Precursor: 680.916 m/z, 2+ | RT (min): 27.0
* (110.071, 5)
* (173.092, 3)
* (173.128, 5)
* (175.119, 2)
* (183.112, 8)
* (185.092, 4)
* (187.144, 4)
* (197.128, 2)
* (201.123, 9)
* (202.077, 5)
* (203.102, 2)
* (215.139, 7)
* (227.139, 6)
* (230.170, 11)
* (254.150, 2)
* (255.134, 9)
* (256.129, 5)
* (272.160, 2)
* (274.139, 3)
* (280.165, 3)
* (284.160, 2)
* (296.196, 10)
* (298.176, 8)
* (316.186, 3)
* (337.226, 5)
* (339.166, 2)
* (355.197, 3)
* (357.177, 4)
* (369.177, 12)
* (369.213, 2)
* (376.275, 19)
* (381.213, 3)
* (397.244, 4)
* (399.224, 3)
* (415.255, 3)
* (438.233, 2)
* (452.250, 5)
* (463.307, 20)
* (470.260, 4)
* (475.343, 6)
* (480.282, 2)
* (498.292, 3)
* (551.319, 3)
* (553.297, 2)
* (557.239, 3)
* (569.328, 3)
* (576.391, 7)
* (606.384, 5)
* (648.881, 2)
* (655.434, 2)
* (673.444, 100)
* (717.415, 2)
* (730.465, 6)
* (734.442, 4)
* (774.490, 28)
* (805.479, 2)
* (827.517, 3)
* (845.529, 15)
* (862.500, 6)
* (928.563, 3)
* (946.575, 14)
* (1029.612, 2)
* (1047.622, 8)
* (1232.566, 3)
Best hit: VTLTTATPLSK(tmt) (0.99)
Mods: a TMT 6/10/11-plex tag on K11
Formula: C58[13C]4H110N13[15N]O19
Explained intensity: 73%
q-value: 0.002
Source protein: ATP synthase subunit delta (atpH, A0A1Z3W0T4)
Location: 109-119
Precursor neutral mass: 1359.817 Da
Order taken from the database: V1-T2
Explained peaks:
- int(TA), 173.09
- a2, 173.13
- b2-H2O, 183.11
- int(TT-H2O), 185.09
- int(TL-CO), 187.14
- int(TL-H2O), 197.13
- b2, 201.12
- int(TT), 203.10
- int(TL), 215.14
- whole tag, 230.17
- int(TTA-H2O), 256.13
- int(TTA), 274.14
- int(PLS-H2O), 280.17
- b3-H2O, 296.20
- int(PLS), 298.18
- int(TLT), 316.19
- y1, 376.28
- b4-H2O, 397.24
- int(TPLS), 399.22
- b4, 415.26
- y2, 463.31
- b5-H2O, 498.29
- b6-H2O, 569.33
- y3, 576.39
- y4-H2O, 655.43
- y4, 673.44
- y5, 774.49
- y6-H2O, 827.52
- y6, 845.53
- y7-H2O, 928.56
- y7, 946.58
- y8-H2O, 1029.61
- y8, 1047.62

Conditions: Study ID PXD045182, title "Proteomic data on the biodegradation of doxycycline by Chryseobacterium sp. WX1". The sample was obtained from Chryseobacterium sp. P567. Enzymatic digestion was performed using trypsin. The measurements used Orbitrap Exploris 480 as the mass spectrometer and HCD for fragmentation.